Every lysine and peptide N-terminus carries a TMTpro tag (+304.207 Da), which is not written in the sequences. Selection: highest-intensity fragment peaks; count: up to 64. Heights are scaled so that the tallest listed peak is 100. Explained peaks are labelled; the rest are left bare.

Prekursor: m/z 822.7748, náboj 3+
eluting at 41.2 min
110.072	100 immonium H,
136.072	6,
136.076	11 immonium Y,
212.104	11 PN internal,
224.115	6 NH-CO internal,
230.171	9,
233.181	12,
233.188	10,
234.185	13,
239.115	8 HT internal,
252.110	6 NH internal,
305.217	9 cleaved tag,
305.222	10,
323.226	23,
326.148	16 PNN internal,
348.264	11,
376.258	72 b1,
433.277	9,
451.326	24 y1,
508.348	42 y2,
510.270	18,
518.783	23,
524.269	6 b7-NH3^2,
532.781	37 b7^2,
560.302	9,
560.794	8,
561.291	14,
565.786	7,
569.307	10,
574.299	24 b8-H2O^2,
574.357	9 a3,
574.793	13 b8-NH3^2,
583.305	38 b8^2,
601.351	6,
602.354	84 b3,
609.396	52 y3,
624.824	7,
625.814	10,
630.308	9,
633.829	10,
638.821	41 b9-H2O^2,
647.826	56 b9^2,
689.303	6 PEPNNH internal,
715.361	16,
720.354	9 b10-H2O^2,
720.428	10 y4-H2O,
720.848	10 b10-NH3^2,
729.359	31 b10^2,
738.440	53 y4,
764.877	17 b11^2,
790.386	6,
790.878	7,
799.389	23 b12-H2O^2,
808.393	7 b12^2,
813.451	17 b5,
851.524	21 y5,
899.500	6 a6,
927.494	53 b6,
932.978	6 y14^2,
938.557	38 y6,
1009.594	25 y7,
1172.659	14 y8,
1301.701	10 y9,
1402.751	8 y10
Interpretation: APEPNNHTEYASIETGK
Assignment confidence: 0.99
Mods: only the fixed ones | Error: +13.9 ppm | Bonds covered: 14 of 16 | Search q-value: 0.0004 | Observed mass: 2465.303 Da | Stretches of unproven order: P2-E3, P4-N5

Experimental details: The sample was obtained from Mus musculus. Experimental condition: material: whole brain. The digest was prepared with trypsin. Mass spectrometer Q Exactive HF-X, fragmentation HCD.